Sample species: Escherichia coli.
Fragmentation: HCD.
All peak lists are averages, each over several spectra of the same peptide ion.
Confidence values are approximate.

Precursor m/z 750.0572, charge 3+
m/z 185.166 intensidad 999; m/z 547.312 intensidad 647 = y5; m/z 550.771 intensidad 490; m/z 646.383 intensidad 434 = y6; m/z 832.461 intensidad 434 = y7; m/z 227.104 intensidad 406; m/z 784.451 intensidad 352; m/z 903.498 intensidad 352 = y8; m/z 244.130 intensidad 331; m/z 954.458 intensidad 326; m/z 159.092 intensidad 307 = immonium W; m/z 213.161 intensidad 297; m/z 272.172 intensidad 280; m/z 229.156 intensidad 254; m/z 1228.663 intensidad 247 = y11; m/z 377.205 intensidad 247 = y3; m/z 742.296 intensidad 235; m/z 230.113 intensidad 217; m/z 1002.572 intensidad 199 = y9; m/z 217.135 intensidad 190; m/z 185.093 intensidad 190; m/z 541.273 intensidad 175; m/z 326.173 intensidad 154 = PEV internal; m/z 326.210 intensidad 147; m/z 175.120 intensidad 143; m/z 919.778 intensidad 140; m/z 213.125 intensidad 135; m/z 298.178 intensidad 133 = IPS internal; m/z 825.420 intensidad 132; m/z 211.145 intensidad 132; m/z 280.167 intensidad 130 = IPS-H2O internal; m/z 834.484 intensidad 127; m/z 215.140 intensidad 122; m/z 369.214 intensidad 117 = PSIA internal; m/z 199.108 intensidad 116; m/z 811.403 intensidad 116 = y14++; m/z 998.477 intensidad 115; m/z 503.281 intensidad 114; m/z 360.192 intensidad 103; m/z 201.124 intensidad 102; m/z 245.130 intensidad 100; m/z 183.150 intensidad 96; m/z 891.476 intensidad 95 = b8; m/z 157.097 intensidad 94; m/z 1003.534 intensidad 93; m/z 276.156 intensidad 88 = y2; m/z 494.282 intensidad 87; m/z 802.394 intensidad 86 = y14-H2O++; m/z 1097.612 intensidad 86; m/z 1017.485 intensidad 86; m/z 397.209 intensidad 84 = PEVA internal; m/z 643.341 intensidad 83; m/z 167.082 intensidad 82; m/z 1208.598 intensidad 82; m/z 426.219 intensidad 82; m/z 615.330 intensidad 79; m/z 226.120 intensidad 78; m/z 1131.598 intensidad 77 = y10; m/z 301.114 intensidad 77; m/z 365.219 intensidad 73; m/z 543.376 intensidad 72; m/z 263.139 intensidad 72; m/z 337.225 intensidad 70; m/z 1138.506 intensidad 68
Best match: [Methylthio]-VIPSIAYTEPEVAWVGLTEK (almost certain)
Elemental formula: C104H162N22O31S; Monoisotopic mass: 2247.1497 Da; Matched intensity: 33%; Bond coverage: 11 of 19; Protein: Dihydrolipoyl dehydrogenase (lpdA, P0A9P0); Protein's organism: Escherichia coli; Order not fixed by the main ion series: V1-A6, Y7-T8, G16-L17, E19-K20